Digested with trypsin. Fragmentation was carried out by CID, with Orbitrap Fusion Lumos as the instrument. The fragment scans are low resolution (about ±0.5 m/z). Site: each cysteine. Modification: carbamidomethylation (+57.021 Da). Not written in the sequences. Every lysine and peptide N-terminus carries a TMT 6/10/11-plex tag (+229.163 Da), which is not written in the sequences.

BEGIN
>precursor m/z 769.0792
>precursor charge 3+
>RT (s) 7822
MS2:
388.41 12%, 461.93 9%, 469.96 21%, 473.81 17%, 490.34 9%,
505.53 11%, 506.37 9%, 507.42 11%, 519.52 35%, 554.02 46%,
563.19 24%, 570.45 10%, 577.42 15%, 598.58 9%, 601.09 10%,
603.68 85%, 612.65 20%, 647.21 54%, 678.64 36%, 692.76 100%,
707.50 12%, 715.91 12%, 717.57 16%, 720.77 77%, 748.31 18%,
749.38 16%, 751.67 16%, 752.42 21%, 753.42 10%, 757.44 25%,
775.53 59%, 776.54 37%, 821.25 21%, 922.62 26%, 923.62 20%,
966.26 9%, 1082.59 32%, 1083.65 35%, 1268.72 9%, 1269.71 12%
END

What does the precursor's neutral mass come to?
2304.216 Da, found by subtracting 1.00728 from the m/z and multiplying the difference by 3.

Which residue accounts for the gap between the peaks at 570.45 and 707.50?
The step is 137.05; histidine (H) has residue mass 137.06 and matches it.

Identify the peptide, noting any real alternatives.
1. NILHACVSVCFPTSNK - 99%

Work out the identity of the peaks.
y2 +NK (490.34), y3 +S (577.42), y4 +T (678.64), y5 +P (775.53), y5^2+ (388.41), y6 +F (922.62), y6^2+ (461.93), y7 +C (1082.59), y9 +SV (1268.72), b3 +NIL (570.45), b4 +H (707.50), b6^2+ +AC (469.96), b7^2+ +V (519.52), b8^2+ +S (563.19), b9^2+ +V (612.65), b10^2+ +C (692.76), b8-18^2+ (554.02), y5 isotope (776.54), y6 isotope (923.62)